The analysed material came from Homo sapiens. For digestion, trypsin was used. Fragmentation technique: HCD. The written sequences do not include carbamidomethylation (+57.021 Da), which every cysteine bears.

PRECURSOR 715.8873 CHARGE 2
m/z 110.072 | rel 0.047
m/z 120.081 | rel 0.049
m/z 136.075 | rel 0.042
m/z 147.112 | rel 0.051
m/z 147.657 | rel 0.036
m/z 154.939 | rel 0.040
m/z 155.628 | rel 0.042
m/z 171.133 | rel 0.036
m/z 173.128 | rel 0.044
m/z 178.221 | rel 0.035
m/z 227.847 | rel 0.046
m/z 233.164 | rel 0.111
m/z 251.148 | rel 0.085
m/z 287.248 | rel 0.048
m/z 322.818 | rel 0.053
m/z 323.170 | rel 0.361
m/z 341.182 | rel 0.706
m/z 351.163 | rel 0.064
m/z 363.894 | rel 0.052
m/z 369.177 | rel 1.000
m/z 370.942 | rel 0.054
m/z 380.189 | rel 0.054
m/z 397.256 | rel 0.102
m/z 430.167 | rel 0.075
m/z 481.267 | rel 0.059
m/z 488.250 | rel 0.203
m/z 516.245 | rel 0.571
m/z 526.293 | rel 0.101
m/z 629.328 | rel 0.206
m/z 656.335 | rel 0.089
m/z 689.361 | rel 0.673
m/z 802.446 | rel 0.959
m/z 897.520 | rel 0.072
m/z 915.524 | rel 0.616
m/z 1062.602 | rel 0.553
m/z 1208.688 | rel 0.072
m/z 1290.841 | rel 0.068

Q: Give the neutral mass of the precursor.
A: Take the m/z, subtract 1.00728, multiply what remains by 2, and you get 1429.760 Da.

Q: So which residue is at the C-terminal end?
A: K, lysine.

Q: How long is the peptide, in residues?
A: 12 residues in total.

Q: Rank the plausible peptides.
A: (-17.03)-QGTVFILYEHLK
Confidence: high

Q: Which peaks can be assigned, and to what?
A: b4 369.177, y6 802.446, a4 341.182, y5 689.361, y7 915.524, b5 516.245, y8 1062.602, b6 629.328, a5 488.250, y3 397.256, y4 526.293, int. HL 251.148, y7-18 897.520, b4-18 351.163, int. EHL 380.189, y1 147.112, Imm-F 120.081, Imm-H 110.072, Imm-Y 136.075

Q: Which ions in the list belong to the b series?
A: b4, b5 and b6.

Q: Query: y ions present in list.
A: y1, y3, y4, y5, y6, y7 and y8.